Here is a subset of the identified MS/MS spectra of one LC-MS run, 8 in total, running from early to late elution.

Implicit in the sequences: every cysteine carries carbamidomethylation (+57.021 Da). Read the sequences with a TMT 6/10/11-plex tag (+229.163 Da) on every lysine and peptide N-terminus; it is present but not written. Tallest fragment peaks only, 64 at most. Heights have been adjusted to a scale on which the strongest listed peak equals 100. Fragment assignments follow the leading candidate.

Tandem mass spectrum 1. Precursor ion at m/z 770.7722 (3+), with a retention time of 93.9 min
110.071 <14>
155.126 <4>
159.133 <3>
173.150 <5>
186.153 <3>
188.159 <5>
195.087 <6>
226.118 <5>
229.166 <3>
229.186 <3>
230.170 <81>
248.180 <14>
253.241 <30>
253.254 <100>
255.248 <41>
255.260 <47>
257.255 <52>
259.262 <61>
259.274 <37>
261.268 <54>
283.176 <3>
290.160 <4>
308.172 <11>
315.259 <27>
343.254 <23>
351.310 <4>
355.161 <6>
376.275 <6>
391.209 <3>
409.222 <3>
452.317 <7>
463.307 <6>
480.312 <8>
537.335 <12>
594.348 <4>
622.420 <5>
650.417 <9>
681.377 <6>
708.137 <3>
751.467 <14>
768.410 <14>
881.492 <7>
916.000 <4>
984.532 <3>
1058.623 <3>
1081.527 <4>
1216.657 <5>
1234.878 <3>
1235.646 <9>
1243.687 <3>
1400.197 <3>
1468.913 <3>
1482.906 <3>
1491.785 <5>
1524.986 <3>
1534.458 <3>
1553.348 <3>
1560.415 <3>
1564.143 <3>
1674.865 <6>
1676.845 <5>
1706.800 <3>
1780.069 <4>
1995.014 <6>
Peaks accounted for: 110.071 [imm. H], 230.170 [intact tag], 308.172 [internal HGL], 315.259 [a1], 343.254 [b1], 355.161 [internal PQE], 376.275 [y1], 409.222 [internal HGLT], 452.317 [a2], 463.307 [y2], 480.312 [b2], 537.335 [b3], 594.348 [y3], 622.420 [a4], 650.417 [b4], 681.377 [y4], 751.467 [b5], 768.410 [y5], 881.492 [y6], 916.000 [y15++], 984.532 [y16++], 1058.623 [b8-NH3], 1235.646 [y9]
Putative peptide: LHGLTPARPQELSSMSK
Probability correct: 0.99
Modifications: only the fixed ones | Molecular formula: C95[13C]8H174N26[15N]2O29S | Share of listed intensity explained: 33% | Cleavages seen: 12 of 16 | From protein: Large ribosomal subunit protein eL34 (MGAL_10B086168, A0A8B6DFH3) | Taxon: Mytilus galloprovincialis | Stretches of unproven order: P6-R8, P9-E11

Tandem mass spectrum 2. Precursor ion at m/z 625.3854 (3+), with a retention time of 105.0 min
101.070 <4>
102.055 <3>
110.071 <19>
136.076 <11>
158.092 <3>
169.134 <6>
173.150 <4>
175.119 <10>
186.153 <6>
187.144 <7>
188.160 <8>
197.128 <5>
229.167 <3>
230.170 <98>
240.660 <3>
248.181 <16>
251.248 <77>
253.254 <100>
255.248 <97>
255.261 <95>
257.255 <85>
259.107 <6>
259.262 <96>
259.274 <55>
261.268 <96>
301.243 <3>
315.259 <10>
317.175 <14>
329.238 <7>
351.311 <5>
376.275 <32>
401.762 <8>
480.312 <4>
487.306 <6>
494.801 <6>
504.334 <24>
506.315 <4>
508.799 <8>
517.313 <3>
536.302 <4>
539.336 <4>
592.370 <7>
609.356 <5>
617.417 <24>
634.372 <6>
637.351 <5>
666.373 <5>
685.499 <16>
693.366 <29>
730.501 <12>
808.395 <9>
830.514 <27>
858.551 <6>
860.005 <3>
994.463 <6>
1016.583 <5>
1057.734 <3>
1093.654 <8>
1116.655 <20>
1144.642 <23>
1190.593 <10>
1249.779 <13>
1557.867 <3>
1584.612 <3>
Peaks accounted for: 101.070 [imm. Q], 102.055 [imm. E], 230.170 [intact tag], 376.275 [y1], 487.306 [y2-NH3], 504.334 [y2], 508.799 [b4++], 617.417 [y3], 730.501 [y4], 830.514 [b3], 1016.583 [b4], 1116.655 [a5], 1144.642 [b5]
Putative peptide: KNEWQIIQK
Probability correct: 0.90
Modifications: only the fixed ones | Molecular formula: C78[13C]12H147N18[15N]3O21 | Share of listed intensity explained: 22% | Cleavages seen: 6 of 8 | From protein: Metallo-beta-lactamase domain-containing protein (MGAL_10B050781, A0A8B6EC04) | Taxon: Mytilus galloprovincialis | Stretches of unproven order: K1-E3

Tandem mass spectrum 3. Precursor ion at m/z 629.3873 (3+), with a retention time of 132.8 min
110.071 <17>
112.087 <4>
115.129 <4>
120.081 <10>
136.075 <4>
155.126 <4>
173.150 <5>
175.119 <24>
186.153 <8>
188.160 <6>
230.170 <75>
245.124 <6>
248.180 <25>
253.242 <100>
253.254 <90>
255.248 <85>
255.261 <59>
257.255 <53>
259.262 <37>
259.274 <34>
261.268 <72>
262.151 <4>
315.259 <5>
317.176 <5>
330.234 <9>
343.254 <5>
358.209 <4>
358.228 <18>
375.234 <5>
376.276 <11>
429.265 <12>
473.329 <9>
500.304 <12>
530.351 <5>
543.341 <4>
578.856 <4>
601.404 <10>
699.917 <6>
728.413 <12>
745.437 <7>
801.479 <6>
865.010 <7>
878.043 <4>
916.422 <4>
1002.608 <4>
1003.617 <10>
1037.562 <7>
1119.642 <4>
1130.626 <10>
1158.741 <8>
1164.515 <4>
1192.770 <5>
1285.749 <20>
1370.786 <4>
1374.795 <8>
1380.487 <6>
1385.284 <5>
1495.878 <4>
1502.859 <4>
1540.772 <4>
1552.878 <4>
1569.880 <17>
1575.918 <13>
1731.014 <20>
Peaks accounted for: 112.087 [imm. R-NH3], 175.119 [y1], 230.170 [intact tag], 245.124 [y2-NH3], 262.151 [y2], 330.234 [a1], 358.209 [y3-NH3], 358.228 [b1], 375.234 [y3], 429.265 [b2], 500.304 [b3], 543.341 [b6++], 578.856 [b7++], 601.404 [y5], 699.917 [b9++], 728.413 [b5], 801.479 [y7], 1158.741 [y8], 1285.749 [b8]
Putative peptide: QAALDKAELLLSR
Probability correct: 0.99
Modifications: only the fixed ones | Molecular formula: C78[13C]8H150N20[15N]2O24 | Share of listed intensity explained: 23% | Cleavages seen: 11 of 12 | From protein: Programmed cell death protein 4 (MGAL_10B022127, A0A8B6GZ77) | Taxon: Mytilus galloprovincialis | Stretches of unproven order: L4-D5

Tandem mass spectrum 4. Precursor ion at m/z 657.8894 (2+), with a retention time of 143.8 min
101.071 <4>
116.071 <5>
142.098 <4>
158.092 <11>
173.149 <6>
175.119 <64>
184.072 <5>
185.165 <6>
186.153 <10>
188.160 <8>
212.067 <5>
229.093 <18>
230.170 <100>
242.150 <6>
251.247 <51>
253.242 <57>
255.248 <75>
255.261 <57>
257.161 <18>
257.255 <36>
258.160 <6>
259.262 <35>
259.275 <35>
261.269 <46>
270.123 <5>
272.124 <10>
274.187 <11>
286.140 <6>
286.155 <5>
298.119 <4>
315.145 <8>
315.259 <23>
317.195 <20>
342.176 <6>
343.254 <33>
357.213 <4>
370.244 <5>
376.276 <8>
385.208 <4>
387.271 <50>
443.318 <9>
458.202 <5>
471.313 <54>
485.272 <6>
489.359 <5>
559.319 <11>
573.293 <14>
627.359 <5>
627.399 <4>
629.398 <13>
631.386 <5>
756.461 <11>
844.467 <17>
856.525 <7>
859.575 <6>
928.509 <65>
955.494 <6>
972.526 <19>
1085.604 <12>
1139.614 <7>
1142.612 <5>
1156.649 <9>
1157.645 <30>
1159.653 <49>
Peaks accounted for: 101.071 [imm. Q], 158.092 [y1-NH3], 175.119 [y1], 230.170 [intact tag], 257.161 [y2-NH3], 272.124 [internal VGD], 274.187 [y2], 286.140 [internal GDI], 315.259 [a1], 343.254 [b1], 370.244 [y3-NH3], 385.208 [internal VGDI], 387.271 [y3], 443.318 [a2], 458.202 [internal WVGD], 471.313 [b2], 485.272 [y4-NH3], 559.319 [y5], 629.398 [a3], 756.461 [b4], 844.467 [y7], 928.509 [b6], 955.494 [y8-NH3], 972.526 [y8]
Putative peptide: LQWVGDIVR
Probability correct: 0.99
Modifications: only the fixed ones | Molecular formula: C58[13C]4H100N15[15N]O15 | Share of listed intensity explained: 45% | Cleavages seen: 6 of 8 | From protein: CD109 antigen (MGAL_10B009140, A0A8B6GYA0) | Taxon: Mytilus galloprovincialis | Stretches of unproven order: W3-V4, G5-D6

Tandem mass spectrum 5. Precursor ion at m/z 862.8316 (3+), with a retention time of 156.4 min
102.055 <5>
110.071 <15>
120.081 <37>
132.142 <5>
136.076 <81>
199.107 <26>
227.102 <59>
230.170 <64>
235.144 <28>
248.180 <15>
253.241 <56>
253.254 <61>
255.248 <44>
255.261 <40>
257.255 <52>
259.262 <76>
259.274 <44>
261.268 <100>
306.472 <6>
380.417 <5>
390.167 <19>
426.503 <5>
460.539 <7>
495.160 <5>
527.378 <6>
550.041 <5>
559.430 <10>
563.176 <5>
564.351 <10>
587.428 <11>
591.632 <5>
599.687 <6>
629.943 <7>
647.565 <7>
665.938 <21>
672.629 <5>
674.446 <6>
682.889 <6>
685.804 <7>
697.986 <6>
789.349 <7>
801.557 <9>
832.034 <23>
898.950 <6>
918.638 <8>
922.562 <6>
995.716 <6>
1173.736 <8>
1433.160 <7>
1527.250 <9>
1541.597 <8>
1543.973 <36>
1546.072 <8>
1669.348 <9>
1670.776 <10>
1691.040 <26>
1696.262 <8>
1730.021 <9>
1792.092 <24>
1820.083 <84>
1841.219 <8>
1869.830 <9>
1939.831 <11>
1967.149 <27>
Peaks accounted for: 102.055 [imm. E], 120.081 [imm. F], 136.076 [imm. Y], 230.170 [intact tag], 390.167 [internal PEY], 559.430 [a1], 587.428 [b1], 665.938 [b6++], 801.557 [b3], 1543.973 [b8], 1691.040 [b9], 1792.092 [a10], 1820.083 [b10], 1967.149 [b11]
Putative peptide: KLTGKDVNFEFPEYVL
Probability correct: 0.90
Modifications: only the fixed ones | Molecular formula: C114[13C]12H195N22[15N]3O32 | Share of listed intensity explained: 34% | Cleavages seen: 7 of 15 | From protein: 40S ribosomal protein S7 (MGAL_10B002301, A0A8B6BRR2) | Taxon: Mytilus galloprovincialis | Stretches of unproven order: L2-T3, G4-D6, V7-N8, P12-L16

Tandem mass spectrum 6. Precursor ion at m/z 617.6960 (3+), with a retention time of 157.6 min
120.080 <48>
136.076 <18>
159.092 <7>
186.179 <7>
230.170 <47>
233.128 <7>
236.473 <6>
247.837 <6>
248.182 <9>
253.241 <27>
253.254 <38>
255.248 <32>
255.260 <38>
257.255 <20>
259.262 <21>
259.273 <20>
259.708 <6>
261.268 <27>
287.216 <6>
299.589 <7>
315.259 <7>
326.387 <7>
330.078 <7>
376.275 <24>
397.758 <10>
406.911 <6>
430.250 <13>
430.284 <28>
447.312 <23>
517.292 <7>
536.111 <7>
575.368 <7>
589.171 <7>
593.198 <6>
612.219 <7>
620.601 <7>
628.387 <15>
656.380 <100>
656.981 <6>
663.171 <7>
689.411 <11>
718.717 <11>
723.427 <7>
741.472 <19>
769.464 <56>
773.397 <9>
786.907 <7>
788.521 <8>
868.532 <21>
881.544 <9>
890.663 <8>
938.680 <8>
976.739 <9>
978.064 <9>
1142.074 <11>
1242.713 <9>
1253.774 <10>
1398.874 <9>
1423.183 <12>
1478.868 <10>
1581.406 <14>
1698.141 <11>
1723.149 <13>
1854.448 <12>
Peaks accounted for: 120.080 [imm. F], 230.170 [intact tag], 315.259 [a1], 376.275 [y1], 430.284 [b2], 447.312 [y2], 575.368 [y3], 628.387 [a4], 656.380 [b4], 689.411 [y4], 741.472 [a5], 769.464 [b5], 868.532 [b6]
Putative peptide: LSPEIVFFNQAK
Probability correct: 0.99
Modifications: only the fixed ones | Molecular formula: C82[13C]8H141N17[15N]2O22 | Share of listed intensity explained: 41% | Cleavages seen: 8 of 11 | From protein: alpha-1,2-Mannosidase (MGAL_10B083154, A0A8B6FRB4) | Taxon: Mytilus galloprovincialis | Stretches of unproven order: L1-S2, P3-E4

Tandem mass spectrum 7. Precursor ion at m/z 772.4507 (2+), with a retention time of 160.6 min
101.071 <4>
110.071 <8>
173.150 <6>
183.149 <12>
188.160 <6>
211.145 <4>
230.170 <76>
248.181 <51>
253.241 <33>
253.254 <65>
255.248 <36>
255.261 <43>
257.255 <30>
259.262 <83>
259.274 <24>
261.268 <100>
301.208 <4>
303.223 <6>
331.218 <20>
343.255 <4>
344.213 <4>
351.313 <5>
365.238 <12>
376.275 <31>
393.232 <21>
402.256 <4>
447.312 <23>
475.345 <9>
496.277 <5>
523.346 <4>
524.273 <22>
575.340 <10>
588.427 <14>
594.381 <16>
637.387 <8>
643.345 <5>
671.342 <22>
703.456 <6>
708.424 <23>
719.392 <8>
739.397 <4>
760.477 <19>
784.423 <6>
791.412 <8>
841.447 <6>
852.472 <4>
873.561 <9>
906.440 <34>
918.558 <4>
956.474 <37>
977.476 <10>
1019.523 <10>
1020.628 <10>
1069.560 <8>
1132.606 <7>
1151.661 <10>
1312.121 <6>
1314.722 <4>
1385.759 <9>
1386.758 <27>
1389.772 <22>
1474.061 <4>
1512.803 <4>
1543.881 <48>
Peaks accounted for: 230.170 [intact tag], 365.238 [a1], 376.275 [y1], 393.232 [b1], 475.345 [y2], 496.277 [a2], 524.273 [b2], 588.427 [y3], 643.345 [a3], 671.342 [b3], 703.456 [y4], 760.477 [y5], 784.423 [b4], 841.447 [b5], 873.561 [y6], 956.474 [b6], 1020.628 [y7], 1069.560 [b7], 1151.661 [y8]
Putative peptide: YMFIGDLVK
Probability correct: 0.99
Modifications: only the fixed ones | Molecular formula: C68[13C]8H120N12[15N]2O17S | Share of listed intensity explained: 28% | Cleavages seen: 8 of 8 | From protein: Mediator of RNA polymerase II transcription subunit 23 (MGAL_10B022324, A0A8B6DAF5) | Taxon: Mytilus galloprovincialis | Stretches of unproven order: none

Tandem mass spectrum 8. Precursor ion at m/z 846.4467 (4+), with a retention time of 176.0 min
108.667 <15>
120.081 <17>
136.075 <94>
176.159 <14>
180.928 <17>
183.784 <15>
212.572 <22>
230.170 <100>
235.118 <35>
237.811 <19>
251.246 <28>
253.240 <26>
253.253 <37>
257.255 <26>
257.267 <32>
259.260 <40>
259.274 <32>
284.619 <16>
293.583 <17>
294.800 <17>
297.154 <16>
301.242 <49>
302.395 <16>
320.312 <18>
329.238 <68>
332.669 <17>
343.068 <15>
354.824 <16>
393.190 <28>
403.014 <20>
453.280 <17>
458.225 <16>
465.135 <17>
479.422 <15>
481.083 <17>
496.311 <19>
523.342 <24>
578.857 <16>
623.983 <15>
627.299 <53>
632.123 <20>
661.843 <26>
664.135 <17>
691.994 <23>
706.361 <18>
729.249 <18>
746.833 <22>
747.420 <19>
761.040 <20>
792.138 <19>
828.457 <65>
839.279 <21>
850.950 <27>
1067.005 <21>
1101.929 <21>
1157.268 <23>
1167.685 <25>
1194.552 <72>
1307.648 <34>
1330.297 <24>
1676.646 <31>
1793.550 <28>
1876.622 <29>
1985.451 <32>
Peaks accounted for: 120.081 [imm. F], 136.075 [imm. Y], 230.170 [intact tag], 301.242 [a1], 329.238 [b1], 393.190 [y3], 627.299 [y5], 828.457 [b6], 850.950 [b12++], 1194.552 [y10], 1307.648 [y11]
Putative peptide: VPSVSEVEDKDGVLYLGSYFLPHMSR
Probability correct: 0.90
Modifications: only the fixed ones | Molecular formula: C148[13C]8H242N34[15N]2O45S | Share of listed intensity explained: 35% | Cleavages seen: 7 of 25 | From protein: Strictosidine synthase conserved region domain-containing protein (MGAL_10B056533, A0A8B6FWT2) | Taxon: Mytilus galloprovincialis | Stretches of unproven order: P2-E6, V7-G12, V13-Y15, G17-L21, P22-H23, M24-R26

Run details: The sample originates from Mytilus galloprovincialis. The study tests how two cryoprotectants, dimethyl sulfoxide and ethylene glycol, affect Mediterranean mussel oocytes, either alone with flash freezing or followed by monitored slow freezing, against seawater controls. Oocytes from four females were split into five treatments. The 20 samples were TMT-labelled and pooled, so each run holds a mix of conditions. Experimental condition: material: oocytes; multiplexed conditions: seawater control, DMSO 1.5 M, ethylene glycol 1.5 M, each cryoprotectant with flash freezing or monitored slow freezing; fraction: 7. The protein sample was treated with trypsin for digestion. Instrument = LTQ Orbitrap Elite.